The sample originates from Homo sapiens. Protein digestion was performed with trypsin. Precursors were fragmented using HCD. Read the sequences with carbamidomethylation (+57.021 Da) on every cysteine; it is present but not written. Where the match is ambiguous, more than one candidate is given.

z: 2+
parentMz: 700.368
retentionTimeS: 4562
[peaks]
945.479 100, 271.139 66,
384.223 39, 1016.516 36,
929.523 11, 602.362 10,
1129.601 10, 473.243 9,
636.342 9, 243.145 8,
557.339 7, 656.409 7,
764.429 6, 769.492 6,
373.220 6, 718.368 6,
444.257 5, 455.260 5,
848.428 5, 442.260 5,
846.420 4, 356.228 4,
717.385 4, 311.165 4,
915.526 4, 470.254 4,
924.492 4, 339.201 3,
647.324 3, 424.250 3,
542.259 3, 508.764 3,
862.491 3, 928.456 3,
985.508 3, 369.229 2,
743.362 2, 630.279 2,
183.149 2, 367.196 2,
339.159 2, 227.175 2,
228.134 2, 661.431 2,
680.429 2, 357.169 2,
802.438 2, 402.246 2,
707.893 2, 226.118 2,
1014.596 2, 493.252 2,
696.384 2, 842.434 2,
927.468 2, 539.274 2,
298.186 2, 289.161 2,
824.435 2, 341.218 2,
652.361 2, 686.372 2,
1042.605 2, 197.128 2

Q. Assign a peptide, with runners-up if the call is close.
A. (+43.01)-NLLAPMDTVLNR (confidence 99%)

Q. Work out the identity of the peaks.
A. 945.48: y8 | 271.14: b2 | 384.22: b3 | 1016.52: y9 | 602.36: y5 | 1129.60: y10 | 473.24: y8^2 | 243.15: a2 | 455.26: b4 | 848.43: y7 | 356.23: a3 | 717.39: y6 | 508.76: y9^2 | 928.46: y8-NH3 | 367.20: b3-NH3 | 227.18: int(LL) | 228.13: int(LN) | 402.25: y3 | 927.47: y8-H2O | 289.16: y2